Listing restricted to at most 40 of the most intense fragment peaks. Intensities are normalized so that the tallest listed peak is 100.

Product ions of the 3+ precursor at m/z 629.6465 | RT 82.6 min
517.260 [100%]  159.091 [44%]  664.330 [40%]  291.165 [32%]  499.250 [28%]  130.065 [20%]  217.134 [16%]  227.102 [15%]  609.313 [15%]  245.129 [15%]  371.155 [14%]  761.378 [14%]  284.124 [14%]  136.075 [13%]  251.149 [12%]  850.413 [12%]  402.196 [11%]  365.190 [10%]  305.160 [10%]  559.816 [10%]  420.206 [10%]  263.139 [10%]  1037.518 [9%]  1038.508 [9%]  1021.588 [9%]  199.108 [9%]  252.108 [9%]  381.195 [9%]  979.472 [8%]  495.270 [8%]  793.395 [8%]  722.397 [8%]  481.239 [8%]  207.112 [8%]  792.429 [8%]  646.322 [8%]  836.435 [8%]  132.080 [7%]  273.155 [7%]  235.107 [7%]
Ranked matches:
1. LHNLNSNWFPEGSKPF | 90%
Modified residues: none
Calculated mass: 1885.9111 Da
Precursor error: +3.5 ppm
Protein: Alpha-amylase 1A (AMY1A, P0DUB6)
Measured neutral mass: 1885.918 Da
Termini: one end was not made by the enzyme
Fragment ions:
159.091  immonium W
245.129  y2-H2O
251.149  b2
263.139  y2
273.155  int GSK
284.124  int PEG
365.190  b3
371.155  int PEGS
381.195  y7²⁺
402.196  int EGSK
481.239  b8-H2O²⁺
499.250  int PEGSK
646.322  y6-H2O
664.330  y6
761.378  y7
793.395  b7
979.472  b8

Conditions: Organism: Homo sapiens. The sample: material: saliva. Protein cleavage by trypsin. Acquisition details: instrument Q Exactive, fragmentation HCD.